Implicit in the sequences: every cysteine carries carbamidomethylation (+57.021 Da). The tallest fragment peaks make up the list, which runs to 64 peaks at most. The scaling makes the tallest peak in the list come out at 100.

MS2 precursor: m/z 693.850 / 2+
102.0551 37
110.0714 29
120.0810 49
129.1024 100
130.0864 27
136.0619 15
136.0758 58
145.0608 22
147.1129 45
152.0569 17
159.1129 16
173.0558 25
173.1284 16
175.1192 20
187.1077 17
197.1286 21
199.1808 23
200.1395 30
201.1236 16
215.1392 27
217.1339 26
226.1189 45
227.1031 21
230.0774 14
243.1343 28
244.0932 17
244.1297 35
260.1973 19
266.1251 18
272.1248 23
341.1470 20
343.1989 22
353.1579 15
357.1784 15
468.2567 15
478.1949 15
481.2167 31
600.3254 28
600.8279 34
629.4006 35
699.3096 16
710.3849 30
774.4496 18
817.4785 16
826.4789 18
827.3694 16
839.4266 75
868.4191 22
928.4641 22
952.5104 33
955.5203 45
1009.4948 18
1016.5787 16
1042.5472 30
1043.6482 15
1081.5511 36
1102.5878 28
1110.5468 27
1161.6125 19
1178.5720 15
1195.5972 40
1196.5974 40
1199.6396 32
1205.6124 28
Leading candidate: unassigned
Measured neutral mass: 1385.685 Da

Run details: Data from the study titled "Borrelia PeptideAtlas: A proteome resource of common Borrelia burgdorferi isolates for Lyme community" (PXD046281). The sample material stems from Borreliella burgdorferi. Sample conditions: run type: fraction series; strain: B31-5A4; extract: total proteome, high pH reversed-phase fractionation; fraction: fraction 2.